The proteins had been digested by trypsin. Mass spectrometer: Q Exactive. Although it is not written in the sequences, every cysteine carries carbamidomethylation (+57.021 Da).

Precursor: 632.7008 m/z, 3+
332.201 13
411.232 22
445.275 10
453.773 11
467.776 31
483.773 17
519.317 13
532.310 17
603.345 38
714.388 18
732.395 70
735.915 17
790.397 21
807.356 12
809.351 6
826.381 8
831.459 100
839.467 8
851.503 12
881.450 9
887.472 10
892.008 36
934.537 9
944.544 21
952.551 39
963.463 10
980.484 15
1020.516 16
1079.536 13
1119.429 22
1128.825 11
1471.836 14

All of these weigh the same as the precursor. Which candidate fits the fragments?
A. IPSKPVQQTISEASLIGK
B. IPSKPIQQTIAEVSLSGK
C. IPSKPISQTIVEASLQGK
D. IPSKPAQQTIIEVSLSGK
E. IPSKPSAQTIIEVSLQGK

IPSKPISQTIVEASLQGK (C). Series b and y, matched ions: 2 for A, 2 for B, 10 for C, 2 for D and 4 for E.

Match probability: 0.99
Matched peaks: {"445.28": "y4", "532.31": "y5", "603.35": "y6", "732.40": "y7", "831.46": "y8", "944.54": "y9", "735.92": "y14(2+)", "892.01": "y17(2+)", "851.50": "b8", "952.55": "b9", "714.39": "y7-18", "934.54": "b9-18", "467.78": "b9-18(2+)"}